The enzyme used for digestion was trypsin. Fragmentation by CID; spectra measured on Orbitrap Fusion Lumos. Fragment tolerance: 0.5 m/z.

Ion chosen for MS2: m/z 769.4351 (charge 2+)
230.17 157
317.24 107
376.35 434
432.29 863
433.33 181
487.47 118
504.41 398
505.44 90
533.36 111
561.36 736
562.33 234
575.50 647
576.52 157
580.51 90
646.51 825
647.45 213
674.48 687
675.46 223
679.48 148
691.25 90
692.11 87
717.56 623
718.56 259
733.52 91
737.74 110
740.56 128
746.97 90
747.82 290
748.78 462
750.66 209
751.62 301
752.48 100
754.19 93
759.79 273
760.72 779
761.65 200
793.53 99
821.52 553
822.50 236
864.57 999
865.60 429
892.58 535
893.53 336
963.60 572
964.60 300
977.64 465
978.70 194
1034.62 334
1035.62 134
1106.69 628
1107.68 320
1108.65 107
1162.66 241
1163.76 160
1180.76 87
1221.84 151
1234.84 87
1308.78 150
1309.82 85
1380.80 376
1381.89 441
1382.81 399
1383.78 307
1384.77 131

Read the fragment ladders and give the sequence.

At charge 2+, a precursor m/z of 769.4351 gives a neutral mass of 1536.856 Da.

The y ions, taken from the C-terminus, build up from water plus a proton (19.018):
y1 376.35: +357.33 = K(+229.16)
y2 504.41: +128.06 = Q
y3 575.50: +71.09 = A
y4 646.51: +71.01 = A
y5 717.56: +71.05 = A
y6 864.57: +147.01 = F
y7 977.64: +113.07 = L/I
y8 1106.69: +129.05 = E
y9 1221.84: +115.15 = D
Beyond the last y ion, up to the whole peptide (MH+): 316.02 = S with the terminal +229.16

b series, read from the N-terminus, starting from a proton (1.007):
b1 317.24: +316.23 = S with the terminal +229.16
b2 432.29: +115.05 = D
b3 561.36: +129.07 = E
b4 674.48: +113.12 = L/I
b5 821.52: +147.04 = F
b6 892.58: +71.06 = A
b7 963.60: +71.02 = A
b8 1034.62: +71.02 = A
b9 1162.66: +128.04 = Q
Last b ion to MH+ minus water: 357.19 = K(+229.16)

The sequence assigned to this spectrum is (+229.16)-SDEIFAAAQK(+229.16), and its computed mass is 1536.855 Da. The steps do not tell L from I, so the letters chosen there are not shown by the ladders.

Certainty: almost certain
Annotated peaks: 317.24 [b1], 376.35 [y1], 432.29 [b2], 433.33 [b2 iso1], 487.47 [y2-17], 504.41 [y2], 505.44 [y2 iso1], 533.36 [a3], 561.36 [b3], 562.33 [b3 iso1], 575.50 [y3], 576.52 [y3 iso1], 646.51 [y4], 647.45 [y4 iso1], 674.48 [b4], 675.46 [b4 iso1], 717.56 [y5], 718.56 [y5 iso1], 760.72 [precursor-18^2], 793.53 [a5], 821.52 [b5], 822.50 [b5 iso1], 864.57 [y6], 865.60 [y6 iso1], 892.58 [b6], 893.53 [b6 iso1], 963.60 [b7], 964.60 [b7 iso1], 977.64 [y7], 978.70 [y7 iso1], 1034.62 [b8], 1035.62 [b8 iso1], 1106.69 [y8], 1107.68 [y8 iso1], 1162.66 [b9], 1163.76 [b9 iso1], 1221.84 [y9]